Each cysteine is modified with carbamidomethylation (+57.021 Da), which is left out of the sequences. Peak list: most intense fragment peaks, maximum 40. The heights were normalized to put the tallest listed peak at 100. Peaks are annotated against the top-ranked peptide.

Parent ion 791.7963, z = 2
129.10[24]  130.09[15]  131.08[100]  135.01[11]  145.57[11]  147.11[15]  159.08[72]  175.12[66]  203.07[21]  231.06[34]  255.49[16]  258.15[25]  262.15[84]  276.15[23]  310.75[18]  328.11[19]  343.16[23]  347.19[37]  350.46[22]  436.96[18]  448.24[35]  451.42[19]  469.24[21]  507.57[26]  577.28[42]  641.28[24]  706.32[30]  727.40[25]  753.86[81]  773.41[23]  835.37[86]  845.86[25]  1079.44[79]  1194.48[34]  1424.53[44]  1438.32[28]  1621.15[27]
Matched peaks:
147.11: y1
276.15: y2
347.19: y3
448.24: y4
577.28: y5
706.32: y6
835.37: y7
1079.44: y9
1194.48: y10
1424.53: y12
159.08: b2
129.10: y1-H2O
130.09: y1-NH3
258.15: y2-H2O
131.08: a2
203.07: DD-CO internal
231.06: DD internal
Interpretation: SADDDDEEEETAEK (99%)
Elemental formula: C60H91N15O35
Calculated monoisotopic mass: 1581.5802 Da
Mass error: -1.4 ppm
Cleavages seen: 10 of 13
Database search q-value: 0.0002
Taxon: Mytilus edulis

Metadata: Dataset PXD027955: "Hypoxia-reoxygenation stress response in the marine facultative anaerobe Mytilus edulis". Species: Mytilus edulis. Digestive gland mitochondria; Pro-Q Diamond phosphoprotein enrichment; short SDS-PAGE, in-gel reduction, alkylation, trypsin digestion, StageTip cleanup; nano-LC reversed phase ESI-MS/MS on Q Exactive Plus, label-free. Digest: trypsin.